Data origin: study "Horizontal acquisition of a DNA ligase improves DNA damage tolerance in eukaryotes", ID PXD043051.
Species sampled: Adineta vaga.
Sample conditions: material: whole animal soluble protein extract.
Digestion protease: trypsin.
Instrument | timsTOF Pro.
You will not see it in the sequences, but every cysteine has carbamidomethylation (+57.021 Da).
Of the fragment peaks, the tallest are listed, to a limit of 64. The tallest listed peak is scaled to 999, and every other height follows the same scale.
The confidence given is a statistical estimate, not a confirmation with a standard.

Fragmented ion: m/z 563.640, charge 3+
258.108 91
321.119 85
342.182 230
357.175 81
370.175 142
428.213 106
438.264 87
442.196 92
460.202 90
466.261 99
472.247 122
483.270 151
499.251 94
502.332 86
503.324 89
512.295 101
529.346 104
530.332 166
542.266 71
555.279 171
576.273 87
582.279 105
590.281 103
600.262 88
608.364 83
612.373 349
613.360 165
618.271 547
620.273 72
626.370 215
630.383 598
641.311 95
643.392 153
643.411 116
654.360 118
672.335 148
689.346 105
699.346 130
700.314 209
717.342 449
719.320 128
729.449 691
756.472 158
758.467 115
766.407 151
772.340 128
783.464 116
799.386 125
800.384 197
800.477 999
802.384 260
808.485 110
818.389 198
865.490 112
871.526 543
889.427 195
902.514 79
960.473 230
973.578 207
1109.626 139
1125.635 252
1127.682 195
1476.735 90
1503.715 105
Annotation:
mz,ion
502.332,y4+
630.383,y5+
729.449,y6+
800.477,y7+
871.526,y8+
618.271,b6+
717.342,b7+
818.389,b8+
889.427,b9+
960.473,b10+
612.373,y5-H2O+
613.360,y5-NH3+
783.464,y7-NH3+
357.175,b4-NH3+
600.262,b6-H2O+
700.314,b7-NH3+
800.384,b8-H2O+
590.281,a6+
689.346,a7+
258.108,QE internal
428.213,AVQE internal
460.202,SKDE internal
Ranking:
#1 SASKDEVTAAVQELLK | strong, 90%
Modifications: none | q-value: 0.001 | Order not fixed by the main ion series: S1-E6, E13-K16